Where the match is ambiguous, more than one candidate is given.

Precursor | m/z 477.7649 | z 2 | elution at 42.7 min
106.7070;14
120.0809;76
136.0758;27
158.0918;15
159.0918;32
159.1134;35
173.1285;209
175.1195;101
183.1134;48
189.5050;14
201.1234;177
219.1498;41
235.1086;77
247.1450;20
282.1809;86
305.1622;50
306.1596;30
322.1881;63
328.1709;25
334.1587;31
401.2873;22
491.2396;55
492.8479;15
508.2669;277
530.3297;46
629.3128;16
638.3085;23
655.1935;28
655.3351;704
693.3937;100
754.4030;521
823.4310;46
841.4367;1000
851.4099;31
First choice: ISVFWFR
P(correct): 99%
Mods: none
Mass error: +3.1 ppm
Bond coverage: 6 of 6
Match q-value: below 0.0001
Protein: Deoxyribodipyrimidine photo-lyase (Celly_0463, F0R9H6)
Location: 5-11
Organism: Cellulophaga lytica
Assignments:
106.7070;14 ?
120.0809;76 imm F
136.0758;27 ?
158.0918;15 y1-NH3
159.0918;32 imm W
159.1134;35 ?
173.1285;209 a2
175.1195;101 y1
183.1134;48 b2-H2O
189.5050;14 ?
201.1234;177 b2
219.1498;41 int. VF-CO
235.1086;77 ?
247.1450;20 int. VF
282.1809;86 b3-H2O
305.1622;50 y2-NH3
306.1596;30 ?
322.1881;63 y2
328.1709;25 y4^2+
334.1587;31 ?
401.2873;22 ?
491.2396;55 y3-NH3
492.8479;15 ?
508.2669;277 y3
530.3297;46 ?
629.3128;16 ?
638.3085;23 y4-NH3
655.1935;28 ?
655.3351;704 y4
693.3937;100 ?
754.4030;521 y5
823.4310;46 y6-H2O
841.4367;1000 y6
851.4099;31 ?

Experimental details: The study's record names Cellulophaga lytica and Pseudosulfitobacter pseudonitzschiae. Digested with trypsin. For these measurements the instrument was Orbitrap Exploris 480 and fragmentation was done by HCD.